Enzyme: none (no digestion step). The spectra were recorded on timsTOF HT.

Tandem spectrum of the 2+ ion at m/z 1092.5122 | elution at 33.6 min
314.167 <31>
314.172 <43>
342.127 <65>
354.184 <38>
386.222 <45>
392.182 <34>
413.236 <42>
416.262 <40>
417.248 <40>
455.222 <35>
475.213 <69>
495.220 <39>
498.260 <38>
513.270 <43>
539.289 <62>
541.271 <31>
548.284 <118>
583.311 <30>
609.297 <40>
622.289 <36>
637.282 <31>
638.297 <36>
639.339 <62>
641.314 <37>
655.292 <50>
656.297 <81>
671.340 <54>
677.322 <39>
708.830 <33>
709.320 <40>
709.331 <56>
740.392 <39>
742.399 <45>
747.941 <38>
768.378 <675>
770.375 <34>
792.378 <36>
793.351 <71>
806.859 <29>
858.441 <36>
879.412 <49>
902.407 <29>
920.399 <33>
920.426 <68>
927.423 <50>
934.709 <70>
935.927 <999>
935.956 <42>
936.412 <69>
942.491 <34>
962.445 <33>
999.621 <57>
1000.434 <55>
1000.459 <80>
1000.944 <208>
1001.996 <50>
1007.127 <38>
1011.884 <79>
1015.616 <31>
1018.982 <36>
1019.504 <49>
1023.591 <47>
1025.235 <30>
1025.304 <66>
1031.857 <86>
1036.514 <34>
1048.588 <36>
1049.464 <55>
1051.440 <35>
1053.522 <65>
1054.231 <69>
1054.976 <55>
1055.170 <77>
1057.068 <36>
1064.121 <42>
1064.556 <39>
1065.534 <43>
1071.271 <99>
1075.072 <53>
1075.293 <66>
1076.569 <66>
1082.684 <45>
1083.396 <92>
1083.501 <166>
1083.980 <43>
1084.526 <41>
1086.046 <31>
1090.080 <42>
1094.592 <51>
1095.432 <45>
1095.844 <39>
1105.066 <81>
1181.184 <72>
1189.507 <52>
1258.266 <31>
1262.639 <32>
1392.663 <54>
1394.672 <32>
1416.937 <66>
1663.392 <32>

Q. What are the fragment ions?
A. 417.248 is y3; 548.284 is y4; 677.322 is y5; 920.426 is y7; 1049.464 is y8; 708.830 is y12++; 935.927 is y16++; 1000.459 is y17++; 314.172 is b3; 655.292 is b6; 768.378 is b7; 1392.663 is b13; 962.445 is b17++; 1018.982 is b18++; 902.407 is y7-H2O; 927.423 is y16-NH3++; 637.282 is b6-H2O; 1083.501 is precursor-H2O++; 1083.980 is precursor-NH3++; 709.331 is y12++ 13C

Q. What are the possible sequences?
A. ALEPEDLPQAAEQDEMRLE
Est. probability: 0.99

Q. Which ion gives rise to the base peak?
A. The peak at m/z 935.927 belongs to y16++, i.e. the last 16 residues (PEDLPQAAEQDEMRLE), charge 2+.

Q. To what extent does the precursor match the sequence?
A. Since the calculated m/z is 1092.5099, the error works out to +2.1 ppm.

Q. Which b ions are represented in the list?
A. b3, b6, b7, b13, b17 and b18.